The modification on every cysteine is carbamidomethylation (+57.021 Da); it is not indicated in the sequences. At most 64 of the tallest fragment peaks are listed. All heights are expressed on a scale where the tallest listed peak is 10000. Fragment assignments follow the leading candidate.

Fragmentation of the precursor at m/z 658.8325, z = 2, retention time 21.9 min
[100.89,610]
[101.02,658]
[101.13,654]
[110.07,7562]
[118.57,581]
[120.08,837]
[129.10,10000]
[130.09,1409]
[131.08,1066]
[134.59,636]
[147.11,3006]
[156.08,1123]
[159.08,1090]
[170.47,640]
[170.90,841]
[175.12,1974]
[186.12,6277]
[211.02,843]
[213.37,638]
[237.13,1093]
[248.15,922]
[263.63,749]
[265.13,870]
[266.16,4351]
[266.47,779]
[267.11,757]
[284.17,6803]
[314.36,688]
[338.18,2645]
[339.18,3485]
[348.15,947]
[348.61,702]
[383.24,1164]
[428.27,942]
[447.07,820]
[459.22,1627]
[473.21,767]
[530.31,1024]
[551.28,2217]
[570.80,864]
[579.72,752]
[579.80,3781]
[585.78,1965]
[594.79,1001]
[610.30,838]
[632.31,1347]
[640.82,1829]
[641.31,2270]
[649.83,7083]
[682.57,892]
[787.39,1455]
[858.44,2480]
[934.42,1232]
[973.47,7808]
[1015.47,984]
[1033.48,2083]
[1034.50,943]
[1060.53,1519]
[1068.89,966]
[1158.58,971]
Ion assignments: 147.11 is y(1) +K; 284.17 is y(2) +H; 383.24 is y(3) +V; 530.31 is y(4) +F; 858.44 is y(7) +AEQ; 973.47 is y(8) +D; 551.28 is y(9)^2 +K; 1158.58 is y(10) +G; 579.80 is y(10)^2; 159.08 is b(2) +GT; 459.22 is b(5) +GKD; 934.42 is b(9); 1033.48 is b(10) +V; 585.78 is b(11)^2 +H; 129.10 is y(1)-18; 130.09 is y(1)-17; 266.16 is y(2)-18; 570.80 is y(10)-18^2; 1015.47 is b(10)-18; 131.08 is a(2); 649.83 is precursor-18^2; 186.12 is internal GK; 237.13 is internal VH; 110.07 is immonium H; 120.08 is immonium F
Proposed peptide: GTGKDAEQFVHK
Confidence: very high
Other possibilities: none in contention
Formula: C57H89N17O19 | Calculated mass: 1315.6521 Da | Cleavages seen: 8 of 11 | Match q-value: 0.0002

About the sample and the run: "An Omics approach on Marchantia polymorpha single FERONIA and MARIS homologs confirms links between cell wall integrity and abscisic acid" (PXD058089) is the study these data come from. Species: Marchantia polymorpha. Conditions of this sample: run type: fraction series; material: thallus with rhizoids; pooled conditions: Tak-1, Tak-2, Mpfer-1, Mpmri-1; extract: strong cation exchange fractionation; fraction: SCX fraction 8. The digesting enzyme was trypsin. MS/MS on Q Exactive Plus, fragmentation by HCD.